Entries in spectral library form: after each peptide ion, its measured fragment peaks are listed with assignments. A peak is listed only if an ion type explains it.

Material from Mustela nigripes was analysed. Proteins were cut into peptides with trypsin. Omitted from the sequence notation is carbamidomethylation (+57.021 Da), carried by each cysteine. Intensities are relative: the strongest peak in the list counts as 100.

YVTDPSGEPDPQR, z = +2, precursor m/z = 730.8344
175.119|8 "y1"
185.092|8 "int. PS"
189.088|3 "int. TD-28"
217.082|4 "int. TD"
235.144|88 "a2"
263.139|36 "b2"
364.187|4 "b3"
371.156|9 "int. PSGE"
383.206|7 "y3-17"
400.230|78 "y3"
479.216|5 "b4"
491.732|16 "y9^2"
583.235|7 "int. PSGEPD"
595.287|3 "y5-17"
612.307|31 "y5"
741.346|3 "y6"
798.372|13 "y7"
885.406|16 "y8"
965.436|5 "y9-17"
982.458|100 "y9"
1097.485|10 "y10"
1198.537|26 "y11"
Match probability: 99%

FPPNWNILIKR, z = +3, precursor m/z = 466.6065
175.119|76 "y1"
184.109|17 "int. PN-28"
208.652|6 "y3^2"
212.103|80 "int. PN"
217.133|83 "a2"
228.135|6 "int. NI"
245.128|22 "b2"
265.194|8 "y4^2"
273.134|13 "int. NW-28"
286.189|8 "y2-17"
301.130|14 "int. NW"
303.214|31 "y2"
309.156|7 "int. PPN"
321.733|5 "y5^2"
385.233|14 "y9^3"
398.180|13 "int. PNW"
399.266|6 "y3-17"
416.298|92 "y3"
417.583|29 "y10^3"
463.282|6 "y7-17^2"
471.798|13 "y7^2"
512.228|17 "int. PNWN"
528.819|23 "y8^2"
529.385|100 "y4"
568.831|22 "y9-17^2"
577.344|76 "y9^2"
609.279|50 "int. PPNWN"
625.307|8 "int. PNWNI"
625.874|24 "y10^2"
642.466|51 "y5"
722.363|27 "int. PPNWNI"
739.481|9 "y6-17"
756.344|7 "b6"
756.504|74 "y6"
925.570|11 "y7-17"
942.586|87 "y7"
1039.607|21 "y8-17"
1056.634|55 "y8"
Match probability: 99%